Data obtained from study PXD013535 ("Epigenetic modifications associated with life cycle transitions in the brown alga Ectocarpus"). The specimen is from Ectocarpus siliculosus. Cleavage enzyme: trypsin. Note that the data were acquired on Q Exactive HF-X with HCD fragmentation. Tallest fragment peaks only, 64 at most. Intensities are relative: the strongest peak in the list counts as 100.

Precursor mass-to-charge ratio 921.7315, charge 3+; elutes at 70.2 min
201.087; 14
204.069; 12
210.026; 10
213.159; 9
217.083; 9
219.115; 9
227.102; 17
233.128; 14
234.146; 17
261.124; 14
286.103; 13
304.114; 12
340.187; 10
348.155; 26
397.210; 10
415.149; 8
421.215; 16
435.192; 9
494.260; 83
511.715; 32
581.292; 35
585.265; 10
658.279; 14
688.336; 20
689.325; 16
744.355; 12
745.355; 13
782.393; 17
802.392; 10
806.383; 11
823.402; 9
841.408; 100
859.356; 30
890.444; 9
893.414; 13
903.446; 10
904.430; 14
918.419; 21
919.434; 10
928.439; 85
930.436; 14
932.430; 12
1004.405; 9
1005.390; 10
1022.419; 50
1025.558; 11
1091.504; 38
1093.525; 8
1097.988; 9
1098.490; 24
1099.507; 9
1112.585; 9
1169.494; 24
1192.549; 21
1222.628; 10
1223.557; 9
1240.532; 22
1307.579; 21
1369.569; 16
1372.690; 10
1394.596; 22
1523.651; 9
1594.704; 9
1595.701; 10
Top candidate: PELGGGM[Oxidation]SNYFAESDTYSPYSPYSK
How sure: almost certain, 99%
PTMs: oxidation on M7
Calculated mass: 2762.1694 Da
Mass error: +1.2 ppm
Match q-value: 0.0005
Organism: Ectocarpus siliculosus
Observed mass: 2762.173 Da
Peptide ends: one end was not made by the enzyme
Peak annotations: [(201.087, "int(AE)"), (217.083, "int(ES)"), (227.102, "b2"), (233.128, "int(PY-CO)"), (234.146, "y2"), (261.124, "int(PY)"), (286.103, "int(SDT-H2O)"), (304.114, "int(SDT)"), (340.187, "b3"), (348.155, "int(FAE)"), (397.210, "b4"), (494.260, "y4"), (581.292, "y5"), (658.279, "b7"), (744.355, "y6"), (823.402, "y7-H2O"), (841.408, "y7"), (859.356, "b9"), (928.439, "y8"), (1004.405, "b10-H2O"), (1005.390, "b10-NH3"), (1022.419, "b10"), (1091.504, "y9"), (1169.494, "b11"), (1192.549, "y10"), (1240.532, "b12"), (1307.579, "y11"), (1369.569, "b13"), (1394.596, "y12"), (1523.651, "y13"), (1594.704, "y14"), (1595.701, "y14 13C")]